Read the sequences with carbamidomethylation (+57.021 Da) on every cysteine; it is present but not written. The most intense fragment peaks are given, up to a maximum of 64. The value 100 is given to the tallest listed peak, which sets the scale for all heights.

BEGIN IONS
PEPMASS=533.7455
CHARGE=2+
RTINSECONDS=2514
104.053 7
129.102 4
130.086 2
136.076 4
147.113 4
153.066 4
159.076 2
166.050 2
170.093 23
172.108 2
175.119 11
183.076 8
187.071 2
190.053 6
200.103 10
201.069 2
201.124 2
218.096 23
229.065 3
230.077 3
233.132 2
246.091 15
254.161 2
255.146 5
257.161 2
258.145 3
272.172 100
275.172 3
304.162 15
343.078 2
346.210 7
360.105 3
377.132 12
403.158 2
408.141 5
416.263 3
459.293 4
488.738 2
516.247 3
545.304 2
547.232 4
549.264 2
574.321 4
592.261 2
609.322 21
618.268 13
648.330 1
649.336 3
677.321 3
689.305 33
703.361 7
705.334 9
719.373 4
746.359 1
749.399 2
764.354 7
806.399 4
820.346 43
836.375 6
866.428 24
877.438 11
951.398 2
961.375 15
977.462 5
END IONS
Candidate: (+42.01)-M(+15.99)LSQSEASR
Confidence in the match: 0.90
Mods: acetylation on the N-terminus and oxidation on M1
Elemental formula: C41H71N13O18S
Monoisotopic mass: 1065.4761 Da
Matched intensity: 9%
Protein match: Anaphase-promoting complex subunit 4 WD40 domain-containing protein (g.16689, A0A1B6G4E3)
Protein positions: 1-9
Observed mass: 1065.476 Da
Stretches of unproven order: S5-S8
Fragment matches: 175.119 is y1, 877.438 is y8, 104.053 is M immonium, 764.354 is y7, 190.053 is b1, 677.321 is y6, 549.264 is y5
Probably mixed in: NMMAACDPR/2 at m/z 533.22, with 246.091 is b2, 272.172 is y2, 377.132 is b3, 547.232 is y4, 618.268 is y5, 689.305 is y6, 820.346 is y7

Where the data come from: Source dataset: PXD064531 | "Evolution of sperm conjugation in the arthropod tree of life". Peptides were generated by digestion with trypsin. The measurements were made on Orbitrap Fusion Lumos.